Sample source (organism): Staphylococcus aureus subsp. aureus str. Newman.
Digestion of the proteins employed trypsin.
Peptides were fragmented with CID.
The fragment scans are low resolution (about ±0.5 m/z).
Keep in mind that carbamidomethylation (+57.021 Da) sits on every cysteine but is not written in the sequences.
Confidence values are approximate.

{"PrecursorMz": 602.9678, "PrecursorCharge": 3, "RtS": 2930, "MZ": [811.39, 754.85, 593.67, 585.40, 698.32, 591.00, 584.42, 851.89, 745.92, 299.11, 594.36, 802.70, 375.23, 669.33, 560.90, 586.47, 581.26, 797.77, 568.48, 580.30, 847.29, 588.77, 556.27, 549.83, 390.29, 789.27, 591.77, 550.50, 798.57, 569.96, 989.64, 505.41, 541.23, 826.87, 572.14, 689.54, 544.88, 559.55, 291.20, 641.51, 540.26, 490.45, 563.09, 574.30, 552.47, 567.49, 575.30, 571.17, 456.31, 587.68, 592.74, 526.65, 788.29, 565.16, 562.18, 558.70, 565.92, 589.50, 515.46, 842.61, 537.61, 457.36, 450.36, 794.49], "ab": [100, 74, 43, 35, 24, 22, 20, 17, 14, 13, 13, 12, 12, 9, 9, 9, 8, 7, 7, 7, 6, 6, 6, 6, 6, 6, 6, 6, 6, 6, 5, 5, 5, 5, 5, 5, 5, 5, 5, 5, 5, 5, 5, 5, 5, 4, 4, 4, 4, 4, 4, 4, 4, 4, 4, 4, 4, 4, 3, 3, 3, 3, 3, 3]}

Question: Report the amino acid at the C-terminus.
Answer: It is lysine (K).

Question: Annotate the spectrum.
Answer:
m/z 299.11: b3
m/z 450.36: y8 2+
m/z 541.23: y5
m/z 560.90: b10-H2O 2+
m/z 669.33: y6
m/z 698.32: y12 2+
m/z 745.92: y13-H2O 2+
m/z 754.85: y13 2+
m/z 794.49: b7
m/z 811.39: y14 2+

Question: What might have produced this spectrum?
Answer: NALLNHMNTEQSEAVK[Label:13C(6)15N(2)]
Certainty: 99%

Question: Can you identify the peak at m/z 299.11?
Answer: At m/z 299.11: b3, corresponding to the first 3 residues (NAL), charge 1+.

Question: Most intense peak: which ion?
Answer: The peak at m/z 811.39 is y14 2+: the last 14 residues (LLNHMNTEQSEAVK), charge 2+.

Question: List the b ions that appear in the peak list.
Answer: b3 and b7.